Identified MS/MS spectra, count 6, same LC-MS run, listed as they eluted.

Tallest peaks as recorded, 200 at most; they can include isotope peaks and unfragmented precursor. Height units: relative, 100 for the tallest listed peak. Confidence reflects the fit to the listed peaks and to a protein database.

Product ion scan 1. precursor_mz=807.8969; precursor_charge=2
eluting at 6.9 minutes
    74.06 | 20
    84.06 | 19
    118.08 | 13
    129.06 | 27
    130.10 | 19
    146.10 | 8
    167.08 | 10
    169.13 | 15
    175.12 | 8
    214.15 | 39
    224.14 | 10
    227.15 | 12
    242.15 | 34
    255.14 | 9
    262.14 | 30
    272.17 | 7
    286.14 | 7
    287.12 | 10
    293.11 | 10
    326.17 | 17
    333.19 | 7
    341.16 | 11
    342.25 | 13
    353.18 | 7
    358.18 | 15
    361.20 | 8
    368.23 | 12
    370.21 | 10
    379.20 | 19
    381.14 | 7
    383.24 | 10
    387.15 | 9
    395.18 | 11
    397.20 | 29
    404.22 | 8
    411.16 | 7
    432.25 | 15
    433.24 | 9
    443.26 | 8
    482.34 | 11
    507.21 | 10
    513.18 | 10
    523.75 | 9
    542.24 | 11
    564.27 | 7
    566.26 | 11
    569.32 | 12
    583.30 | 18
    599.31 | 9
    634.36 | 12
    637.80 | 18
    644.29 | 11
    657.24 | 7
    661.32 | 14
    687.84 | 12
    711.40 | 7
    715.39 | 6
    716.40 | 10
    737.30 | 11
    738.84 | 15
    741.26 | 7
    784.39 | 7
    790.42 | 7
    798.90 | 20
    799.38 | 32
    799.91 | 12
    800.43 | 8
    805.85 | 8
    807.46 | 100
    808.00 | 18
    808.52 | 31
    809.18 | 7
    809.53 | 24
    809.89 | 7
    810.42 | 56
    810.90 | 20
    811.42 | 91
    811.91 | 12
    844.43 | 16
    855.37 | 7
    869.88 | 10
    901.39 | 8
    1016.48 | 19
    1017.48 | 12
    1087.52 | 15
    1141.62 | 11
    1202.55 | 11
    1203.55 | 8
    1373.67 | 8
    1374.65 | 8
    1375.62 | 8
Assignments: 262.14 is y2; 432.25 is y4; 715.39 is y7; 844.43 is y8; 1016.48 is y10; 1087.52 is y11; 1373.67 is y14; 242.15 is b2; 599.31 is b6; 224.14 is b2-H2O; 326.17 is b3-NH3; 397.20 is b4-NH3; 214.15 is a2; 798.90 is precursor-H2O++; 799.38 is precursor-NH3++; 286.14 is internal-VAD; 74.06 is immonium T; 1017.48 is y10 13C
Proposed sequence: QITANAGDEPSVVADK
Estimated confidence: highly likely

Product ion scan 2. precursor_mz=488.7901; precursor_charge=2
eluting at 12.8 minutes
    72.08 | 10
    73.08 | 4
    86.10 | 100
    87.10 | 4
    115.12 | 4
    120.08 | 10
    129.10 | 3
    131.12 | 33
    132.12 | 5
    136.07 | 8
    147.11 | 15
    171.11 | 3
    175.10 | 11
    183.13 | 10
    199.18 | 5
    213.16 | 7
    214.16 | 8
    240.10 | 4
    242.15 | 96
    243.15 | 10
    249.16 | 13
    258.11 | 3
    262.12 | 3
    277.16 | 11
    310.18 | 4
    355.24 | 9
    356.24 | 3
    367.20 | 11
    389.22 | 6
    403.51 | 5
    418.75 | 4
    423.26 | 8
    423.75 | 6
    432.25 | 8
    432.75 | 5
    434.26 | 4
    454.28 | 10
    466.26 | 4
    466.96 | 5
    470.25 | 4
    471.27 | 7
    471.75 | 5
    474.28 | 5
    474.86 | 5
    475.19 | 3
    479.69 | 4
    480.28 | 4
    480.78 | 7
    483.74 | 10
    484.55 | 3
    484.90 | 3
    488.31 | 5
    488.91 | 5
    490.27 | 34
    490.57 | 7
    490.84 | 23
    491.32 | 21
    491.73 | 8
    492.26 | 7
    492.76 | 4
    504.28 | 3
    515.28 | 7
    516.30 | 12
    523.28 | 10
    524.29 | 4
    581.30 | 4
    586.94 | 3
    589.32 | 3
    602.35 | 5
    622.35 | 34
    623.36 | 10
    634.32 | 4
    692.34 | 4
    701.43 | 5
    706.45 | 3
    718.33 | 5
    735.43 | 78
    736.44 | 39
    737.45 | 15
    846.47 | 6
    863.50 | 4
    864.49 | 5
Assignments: 147.11 is y1; 310.18 is y2; 367.20 is y3; 466.26 is y4; 523.28 is y5; 622.35 is y6; 735.43 is y7; 863.50 is y8; 432.25 is y8++; 242.15 is b2; 355.24 is b3; 129.10 is y1-H2O; 846.47 is y8-NH3; 480.28 is precursor-NH3++; 213.16 is internal-LV; 72.08 is immonium V; 86.10 is immonium L/I; 87.10 is immonium L/I 13C; 243.15 is b2 13C; 524.29 is y5 13C; 623.36 is y6 13C; 736.44 is y7 13C
Proposed sequence: LQLVGVGYK
Estimated confidence: almost certain

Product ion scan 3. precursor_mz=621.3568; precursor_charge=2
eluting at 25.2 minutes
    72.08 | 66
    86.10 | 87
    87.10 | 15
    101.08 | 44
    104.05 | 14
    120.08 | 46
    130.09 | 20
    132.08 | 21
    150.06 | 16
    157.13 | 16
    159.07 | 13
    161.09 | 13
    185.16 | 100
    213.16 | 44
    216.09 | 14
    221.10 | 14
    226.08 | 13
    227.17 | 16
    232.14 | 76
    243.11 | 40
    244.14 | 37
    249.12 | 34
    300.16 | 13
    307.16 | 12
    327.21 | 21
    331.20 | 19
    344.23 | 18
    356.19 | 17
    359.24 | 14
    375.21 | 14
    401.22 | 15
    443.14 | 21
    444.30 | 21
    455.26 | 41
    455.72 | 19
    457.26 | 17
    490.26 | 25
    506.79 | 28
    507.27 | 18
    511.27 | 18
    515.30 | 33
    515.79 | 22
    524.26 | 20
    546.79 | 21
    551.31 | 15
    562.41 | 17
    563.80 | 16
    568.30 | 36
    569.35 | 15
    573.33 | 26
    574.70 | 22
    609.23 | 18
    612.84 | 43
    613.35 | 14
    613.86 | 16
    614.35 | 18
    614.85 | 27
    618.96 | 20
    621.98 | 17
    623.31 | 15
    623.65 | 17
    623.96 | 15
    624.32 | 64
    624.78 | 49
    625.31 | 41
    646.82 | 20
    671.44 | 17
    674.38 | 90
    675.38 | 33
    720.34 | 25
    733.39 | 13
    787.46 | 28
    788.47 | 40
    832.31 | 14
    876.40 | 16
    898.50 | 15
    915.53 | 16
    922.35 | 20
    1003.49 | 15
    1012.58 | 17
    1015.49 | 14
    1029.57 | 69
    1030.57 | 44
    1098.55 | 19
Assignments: 232.14 is y2; 331.20 is y3; 444.30 is y4; 573.33 is y5; 674.38 is y6; 787.46 is y7; 915.53 is y8; 1029.57 is y9; 213.16 is b2; 327.21 is b3; 455.26 is b4; 898.50 is y8-NH3; 551.31 is b5-NH3; 185.16 is a2; 612.84 is precursor-NH3++; 356.19 is internal-LNQ; 457.26 is internal-ITEL; 72.08 is immonium V; 86.10 is immonium L/I; 87.10 is immonium L/I 13C; 675.38 is y6 13C; 1030.57 is y9 13C
Proposed sequence: VLNQITELVGR
Estimated confidence: almost certain

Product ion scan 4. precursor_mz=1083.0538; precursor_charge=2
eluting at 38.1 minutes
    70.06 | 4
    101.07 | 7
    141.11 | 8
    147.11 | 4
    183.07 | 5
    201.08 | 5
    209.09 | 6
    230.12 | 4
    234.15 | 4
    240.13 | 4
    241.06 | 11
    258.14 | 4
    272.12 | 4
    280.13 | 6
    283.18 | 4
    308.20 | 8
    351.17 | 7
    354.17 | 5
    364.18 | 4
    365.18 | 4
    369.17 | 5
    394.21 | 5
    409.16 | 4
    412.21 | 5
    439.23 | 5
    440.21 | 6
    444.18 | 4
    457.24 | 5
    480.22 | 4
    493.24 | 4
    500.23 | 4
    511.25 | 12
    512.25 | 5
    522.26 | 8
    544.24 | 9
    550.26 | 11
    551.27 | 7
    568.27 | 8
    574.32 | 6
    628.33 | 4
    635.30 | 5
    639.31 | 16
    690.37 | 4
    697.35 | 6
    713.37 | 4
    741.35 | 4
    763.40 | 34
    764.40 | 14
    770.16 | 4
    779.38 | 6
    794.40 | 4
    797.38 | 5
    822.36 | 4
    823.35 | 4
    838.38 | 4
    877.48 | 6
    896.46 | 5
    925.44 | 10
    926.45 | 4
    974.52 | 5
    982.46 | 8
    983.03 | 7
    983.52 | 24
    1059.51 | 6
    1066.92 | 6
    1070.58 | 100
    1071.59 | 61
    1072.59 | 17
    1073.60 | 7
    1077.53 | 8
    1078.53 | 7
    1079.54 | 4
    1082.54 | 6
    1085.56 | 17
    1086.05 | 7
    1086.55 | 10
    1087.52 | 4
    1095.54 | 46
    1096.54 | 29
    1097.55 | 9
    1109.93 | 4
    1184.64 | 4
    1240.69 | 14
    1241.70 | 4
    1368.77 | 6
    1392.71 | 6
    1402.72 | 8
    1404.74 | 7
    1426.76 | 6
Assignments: 147.11 is y1; 234.15 is y2; 763.40 is y7; 1070.58 is y10; 1240.69 is y12; 1368.77 is y14; 983.03 is y22++; 201.08 is b2; 440.21 is b5; 511.25 is b6; 568.27 is b7; 639.31 is b8; 797.38 is b10; 925.44 is b12; 982.46 is b13; 1095.54 is b14; 1402.72 is b17; 364.18 is y3-NH3; 974.52 is y22-NH3++; 183.07 is b2-H2O; 280.13 is b3-H2O; 351.17 is b4-H2O; 493.24 is b6-H2O; 550.26 is b7-H2O; 779.38 is b10-H2O; 1077.53 is b14-H2O; 230.12 is internal-GAT; 308.20 is internal-IPP; 70.06 is immonium P; 764.40 is y7 13C; 926.45 is b12 13C; 1071.59 is y10 13C; 1072.59 is y10 13C2; 1073.60 is y10 13C3; 1078.53 is b14-H2O 13C; 1079.54 is b14-H2O 13C2; 1096.54 is b14 13C; 1097.55 is b14 13C2; 1241.70 is y12 13C
Proposed sequence: EAPAAAGATGGAGIPPIPAVDFSK
Estimated confidence: almost certain

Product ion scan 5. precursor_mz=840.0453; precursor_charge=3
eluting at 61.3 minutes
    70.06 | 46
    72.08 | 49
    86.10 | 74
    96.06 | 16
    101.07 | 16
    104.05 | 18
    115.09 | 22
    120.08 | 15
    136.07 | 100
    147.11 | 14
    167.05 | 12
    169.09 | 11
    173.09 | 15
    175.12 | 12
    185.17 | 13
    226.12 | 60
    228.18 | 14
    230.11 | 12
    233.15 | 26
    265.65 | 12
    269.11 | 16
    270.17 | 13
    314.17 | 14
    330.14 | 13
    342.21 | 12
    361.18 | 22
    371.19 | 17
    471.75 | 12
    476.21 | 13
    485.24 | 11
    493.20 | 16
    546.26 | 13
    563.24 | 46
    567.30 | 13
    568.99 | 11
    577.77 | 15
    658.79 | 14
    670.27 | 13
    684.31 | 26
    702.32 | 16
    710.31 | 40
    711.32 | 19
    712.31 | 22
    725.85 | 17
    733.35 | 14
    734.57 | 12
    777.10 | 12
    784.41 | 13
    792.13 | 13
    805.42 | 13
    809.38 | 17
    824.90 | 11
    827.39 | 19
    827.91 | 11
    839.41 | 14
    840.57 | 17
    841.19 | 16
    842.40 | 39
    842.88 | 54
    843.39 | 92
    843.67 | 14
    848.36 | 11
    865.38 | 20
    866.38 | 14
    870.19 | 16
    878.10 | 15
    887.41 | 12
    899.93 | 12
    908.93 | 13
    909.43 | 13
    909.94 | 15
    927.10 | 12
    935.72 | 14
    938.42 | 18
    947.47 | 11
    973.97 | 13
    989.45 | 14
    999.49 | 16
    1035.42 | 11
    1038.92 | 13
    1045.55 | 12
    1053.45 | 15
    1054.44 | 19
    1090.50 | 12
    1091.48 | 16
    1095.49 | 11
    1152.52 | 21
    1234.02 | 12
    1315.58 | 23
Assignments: 175.12 is y1; 361.18 is y3; 476.21 is y4; 563.24 is y5; 710.31 is y6; 938.42 is y8; 1053.45 is y9; 1152.52 is y10; 1315.58 is y11; 827.39 is y14++; 908.93 is y15++; 702.32 is b6; 865.38 is b7; 1090.50 is b9; 1035.42 is y9-H2O; 899.93 is y15-H2O++; 684.31 is b6-H2O; 848.36 is b7-NH3; 371.19 is internal-ELQ; 70.06 is immonium P; 72.08 is immonium V; 86.10 is immonium L/I; 101.07 is immonium Q; 120.08 is immonium F; 136.07 is immonium Y; 711.32 is y6 13C; 866.38 is b7 13C; 909.43 is y15++ 13C; 909.94 is y15++ 13C2; 1054.44 is y9 13C
Proposed sequence: EMAELQYPQIYVDDLFSDADR
Estimated confidence: almost certain

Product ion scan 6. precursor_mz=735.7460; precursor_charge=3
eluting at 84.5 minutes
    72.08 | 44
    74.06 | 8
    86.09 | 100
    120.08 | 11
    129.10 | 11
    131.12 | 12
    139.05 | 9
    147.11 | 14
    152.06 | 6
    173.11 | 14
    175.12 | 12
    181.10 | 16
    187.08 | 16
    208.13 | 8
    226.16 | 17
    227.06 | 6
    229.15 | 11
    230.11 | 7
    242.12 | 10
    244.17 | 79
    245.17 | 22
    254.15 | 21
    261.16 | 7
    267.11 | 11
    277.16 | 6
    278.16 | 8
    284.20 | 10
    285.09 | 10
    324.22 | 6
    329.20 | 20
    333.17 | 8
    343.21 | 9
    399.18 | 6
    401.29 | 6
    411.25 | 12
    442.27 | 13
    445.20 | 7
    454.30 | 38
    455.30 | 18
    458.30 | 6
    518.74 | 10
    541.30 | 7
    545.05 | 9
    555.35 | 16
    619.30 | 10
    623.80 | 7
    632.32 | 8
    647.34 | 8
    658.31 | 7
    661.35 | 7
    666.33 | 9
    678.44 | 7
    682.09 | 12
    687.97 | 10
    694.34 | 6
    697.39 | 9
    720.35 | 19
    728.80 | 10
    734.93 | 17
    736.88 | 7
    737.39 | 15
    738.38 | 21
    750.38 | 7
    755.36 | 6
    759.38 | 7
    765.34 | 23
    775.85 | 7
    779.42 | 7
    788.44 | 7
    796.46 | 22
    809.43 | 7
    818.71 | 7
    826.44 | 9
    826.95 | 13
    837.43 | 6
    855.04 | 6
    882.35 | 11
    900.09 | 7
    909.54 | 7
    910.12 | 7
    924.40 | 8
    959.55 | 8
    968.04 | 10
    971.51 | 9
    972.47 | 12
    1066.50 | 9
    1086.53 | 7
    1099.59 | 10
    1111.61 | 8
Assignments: 147.11 is y1; 74.06 is y1++; 244.17 is y2; 454.30 is y4; 284.20 is y5++; 796.46 is y7; 909.54 is y8; 1111.61 is y10; 442.27 is b5; 555.35 is b6; 226.16 is y2-H2O; 779.42 is y7-NH3; 661.35 is y12-H2O++; 254.15 is b3-H2O; 324.22 is internal-LLP; 72.08 is immonium V; 245.17 is y2 13C
Proposed sequence: ATVGLLPTIVEDSLNDLPIPK
Estimated confidence: highly likely

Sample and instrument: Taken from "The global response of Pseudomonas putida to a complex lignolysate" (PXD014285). The sample was taken from Pseudomonas putida KT2440. Pseudomonas putida KT2440 was grown on a lignin-derived liquor from sorghum biomass (BCD liquor) and on a model aromatic compound to compare global protein responses. Proteomics of cell pellets was compared across culture conditions and growth times. Sample details: strain: KT2440; material: cell pellet; time: 10 hours. Digested with trypsin. MS instrument: 6550 iFunnel Q-TOF LC/MS.